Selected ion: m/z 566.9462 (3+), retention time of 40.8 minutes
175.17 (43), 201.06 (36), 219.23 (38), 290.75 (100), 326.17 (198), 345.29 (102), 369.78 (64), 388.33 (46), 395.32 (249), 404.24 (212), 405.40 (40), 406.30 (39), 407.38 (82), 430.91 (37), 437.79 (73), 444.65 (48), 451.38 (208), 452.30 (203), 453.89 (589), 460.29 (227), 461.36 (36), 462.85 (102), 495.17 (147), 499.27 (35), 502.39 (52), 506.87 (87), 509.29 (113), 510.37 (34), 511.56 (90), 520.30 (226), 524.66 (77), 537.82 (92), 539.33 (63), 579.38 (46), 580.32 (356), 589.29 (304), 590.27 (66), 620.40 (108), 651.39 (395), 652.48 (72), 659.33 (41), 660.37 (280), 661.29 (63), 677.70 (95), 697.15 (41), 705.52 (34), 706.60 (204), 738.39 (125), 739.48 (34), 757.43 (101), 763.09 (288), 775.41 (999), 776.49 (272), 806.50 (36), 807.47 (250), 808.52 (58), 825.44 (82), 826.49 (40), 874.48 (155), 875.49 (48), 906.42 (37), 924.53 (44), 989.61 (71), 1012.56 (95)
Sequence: [iTRAQ8plex]-M[Oxidation]GAASSVDAEDGLR (prob. 99%)
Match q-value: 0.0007; Order not shown by the fragments: M1-G2
Peak identities: 175.17 y1, 345.29 y3, 460.29 y4, 589.29 y5, 660.37 y6, 775.41 y7, 388.33 y7^2, 874.48 y8, 437.79 y8^2, 509.29 b2, 580.32 b3, 290.75 b3^2, 651.39 b4, 326.17 b4^2, 738.39 b5, 825.44 b6, 924.53 b7, 462.85 b7^2, 520.30 b8^2, 620.40 b10^2, 677.70 b11^2, 706.60 b12^2, 763.09 b13^2, 757.43 y7-H2O, 807.47 b6-H2O, 453.89 b7-H2O^2, 461.36 y4 isotope, 510.37 b2 isotope, 590.27 y5 isotope, 652.48 b4 isotope, 661.29 y6 isotope, 739.48 b5 isotope, 776.49 y7 isotope, 808.52 b6-H2O isotope, 826.49 b6 isotope, 875.49 y8 isotope

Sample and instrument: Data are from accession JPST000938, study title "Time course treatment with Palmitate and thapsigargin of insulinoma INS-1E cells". Taxonomy: Rattus rattus. Conditions of this sample: material: INS-1E insulinoma cells; strain: INS-1E. Peptides were generated by digestion with trypsin. Spectra from LTQ Orbitrap Velos, fragmentation method CID. Low-resolution MS/MS; allow 0.5 m/z on fragment masses.